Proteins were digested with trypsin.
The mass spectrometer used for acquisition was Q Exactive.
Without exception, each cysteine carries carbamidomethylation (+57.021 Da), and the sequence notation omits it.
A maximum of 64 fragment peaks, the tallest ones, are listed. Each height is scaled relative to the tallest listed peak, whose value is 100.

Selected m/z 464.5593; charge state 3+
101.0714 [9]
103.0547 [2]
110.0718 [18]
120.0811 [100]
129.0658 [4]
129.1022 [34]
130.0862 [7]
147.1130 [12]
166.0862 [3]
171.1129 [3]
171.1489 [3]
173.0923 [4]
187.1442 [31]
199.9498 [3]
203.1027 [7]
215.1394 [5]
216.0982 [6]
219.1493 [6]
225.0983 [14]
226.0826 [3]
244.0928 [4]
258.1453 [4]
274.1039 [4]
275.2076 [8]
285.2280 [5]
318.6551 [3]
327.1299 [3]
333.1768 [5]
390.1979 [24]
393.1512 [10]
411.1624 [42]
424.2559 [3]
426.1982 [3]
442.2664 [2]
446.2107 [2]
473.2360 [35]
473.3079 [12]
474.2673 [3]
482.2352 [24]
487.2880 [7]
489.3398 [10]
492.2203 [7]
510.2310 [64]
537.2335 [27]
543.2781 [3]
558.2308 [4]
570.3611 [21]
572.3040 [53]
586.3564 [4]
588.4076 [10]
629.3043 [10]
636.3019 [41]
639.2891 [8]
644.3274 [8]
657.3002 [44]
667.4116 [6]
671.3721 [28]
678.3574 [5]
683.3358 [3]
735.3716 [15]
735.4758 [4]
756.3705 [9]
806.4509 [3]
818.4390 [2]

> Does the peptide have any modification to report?
Yes. Modification entry: oxidation on M9.

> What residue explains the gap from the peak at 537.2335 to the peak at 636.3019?
Gap of 99.0684 observed, consistent with residue mass 99.0684 for valine (V).

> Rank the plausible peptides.
HSADVFVVM[Oxidation]GGEK
Assignment confidence: 99%
Alternatives: none in contention

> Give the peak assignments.
110.07: imm(H), 120.08: imm(F), 129.10: y1-H2O, 130.09: y1-NH3, 147.11: y1, 225.10: b2, 226.08: GGE-H2O internal, 244.09: GGE internal, 258.15: y2-H2O, 274.10: SAD internal, 318.66: y6^2, 333.18: y3, 390.20: y4, 393.15: b4-H2O, 411.16: b4, 473.24: y5-CH4SO, 482.24: a5, 492.22: b5-H2O, 510.23: b5, 537.23: y5, 572.30: y6-CH4SO, 629.30: a6, 636.30: y6, 639.29: b6-H2O, 657.30: b6, 671.37: y7-CH4SO, 735.37: y7, 756.37: b7, 818.44: y8-CH4SO
Likely also present: KSTVAVQGFGNVGK (3+), giving 474.27: y5, 487.29: b5, 586.36: b6, 678.36: y7